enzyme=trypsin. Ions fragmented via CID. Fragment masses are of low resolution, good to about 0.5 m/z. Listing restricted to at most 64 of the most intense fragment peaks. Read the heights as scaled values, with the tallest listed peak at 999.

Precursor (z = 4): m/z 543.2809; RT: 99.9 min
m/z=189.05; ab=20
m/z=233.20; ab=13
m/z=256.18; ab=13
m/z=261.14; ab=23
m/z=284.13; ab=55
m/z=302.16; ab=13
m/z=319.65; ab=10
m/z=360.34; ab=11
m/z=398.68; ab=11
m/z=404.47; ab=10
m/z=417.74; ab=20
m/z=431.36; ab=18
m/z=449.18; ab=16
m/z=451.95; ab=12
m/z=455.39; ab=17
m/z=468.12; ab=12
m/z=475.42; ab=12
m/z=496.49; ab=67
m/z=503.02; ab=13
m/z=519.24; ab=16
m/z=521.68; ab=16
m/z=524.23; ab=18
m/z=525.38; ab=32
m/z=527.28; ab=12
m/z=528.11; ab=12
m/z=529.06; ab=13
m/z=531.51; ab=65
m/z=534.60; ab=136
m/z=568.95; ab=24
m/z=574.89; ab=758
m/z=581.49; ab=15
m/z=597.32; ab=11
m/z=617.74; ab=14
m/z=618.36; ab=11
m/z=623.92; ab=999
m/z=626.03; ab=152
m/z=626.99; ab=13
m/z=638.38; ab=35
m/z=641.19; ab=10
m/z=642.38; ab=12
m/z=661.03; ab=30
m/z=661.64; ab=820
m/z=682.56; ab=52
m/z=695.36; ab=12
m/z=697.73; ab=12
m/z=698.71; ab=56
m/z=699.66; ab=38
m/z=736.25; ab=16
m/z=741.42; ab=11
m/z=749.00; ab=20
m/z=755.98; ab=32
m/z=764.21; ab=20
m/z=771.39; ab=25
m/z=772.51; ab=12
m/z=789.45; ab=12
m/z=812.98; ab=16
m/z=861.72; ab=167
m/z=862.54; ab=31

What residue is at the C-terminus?
Lysine [K].

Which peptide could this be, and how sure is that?
STIFPNFIGHTFAVYDGRK
Assignment confidence: near certain

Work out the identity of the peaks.
- b2, 189.05
- b3-H2O, 284.13
- y15 3+, 574.89
- y16 3+, 623.92
- y11 2+, 626.03
- y5, 638.38
- y17 3+, 661.64
- y12 2+, 682.56
- y13 2+, 755.98
- y15 2+, 861.72

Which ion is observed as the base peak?
For m/z 623.92, the assignment is y16 3+: the last 16 residues (FPNFIGHTFAVYDGRK), charge 3+.

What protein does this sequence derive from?
Small ribosomal subunit protein uS19 (rpsS, A6QJ88), residues 38 to 56.

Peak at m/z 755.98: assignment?
m/z 755.98 is assigned as y13 2+, that is, the last 13 residues (FIGHTFAVYDGRK), charge 2+.

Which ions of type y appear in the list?
y5, y11, y12, y13, y15, y16 and y17.